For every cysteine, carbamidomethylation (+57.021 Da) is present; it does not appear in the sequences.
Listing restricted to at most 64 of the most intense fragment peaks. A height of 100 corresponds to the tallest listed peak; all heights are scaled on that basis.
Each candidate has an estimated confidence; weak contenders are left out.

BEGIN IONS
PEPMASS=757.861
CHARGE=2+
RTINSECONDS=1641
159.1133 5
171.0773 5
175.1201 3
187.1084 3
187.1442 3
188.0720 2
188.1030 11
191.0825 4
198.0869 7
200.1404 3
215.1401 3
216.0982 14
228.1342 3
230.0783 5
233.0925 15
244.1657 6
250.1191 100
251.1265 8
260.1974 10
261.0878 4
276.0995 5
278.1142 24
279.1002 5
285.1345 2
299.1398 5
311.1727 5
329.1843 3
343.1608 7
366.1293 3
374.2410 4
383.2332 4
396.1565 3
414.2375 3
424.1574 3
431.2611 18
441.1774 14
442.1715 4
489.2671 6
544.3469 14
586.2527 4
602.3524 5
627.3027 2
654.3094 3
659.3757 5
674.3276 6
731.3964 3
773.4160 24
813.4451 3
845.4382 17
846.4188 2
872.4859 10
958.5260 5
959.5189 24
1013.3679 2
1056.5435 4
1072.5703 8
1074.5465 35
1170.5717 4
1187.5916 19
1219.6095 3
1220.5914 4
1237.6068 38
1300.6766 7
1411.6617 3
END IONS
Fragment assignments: y2 260.20; y3 374.24; y4 431.26; y5 544.35; y6 659.38; y7 773.42; y8 872.49; y9 959.52; y10 1074.55; y11 1237.61; b2 278.11; b3 441.18; y4-NH3 414.24; y10-H2O 1056.54; y11-H2O 1219.61; y11-NH3 1220.59; b2-NH3 261.09; a2 250.12; int(SV-CO) 159.11; int(SV) 187.11; int(NI-CO) 200.14; int(NI) 228.13; int(ND) 230.08; int(YD) 279.10; int(NDL) 343.16; int(YDS) 366.13
Putative peptide: NYYDSVNDLGNIK - 0.99
Explained intensity: 63%; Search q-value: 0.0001; Neutral mass: 1513.707 Da
Another precursor seems to contribute: NTIDNINEINDIK [z=2] - b2 216.10; b3 329.18; y4 489.27; y5 602.35; y6 731.40; y7 845.44; y8 958.53; y9 1072.57; y10 1187.59; y11 1300.68

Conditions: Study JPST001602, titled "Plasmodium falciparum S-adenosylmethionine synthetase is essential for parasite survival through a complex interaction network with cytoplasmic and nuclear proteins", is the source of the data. The sample: organism: Plasmodium falciparum; strain: NF54; extract: streptavidin pull-down of biotinylated proteins; method: nanoLC-MS/MS Orbitrap Exploris 480 DDA positive mode. Protease for the digest: trypsin. The fragmentation method was HCD.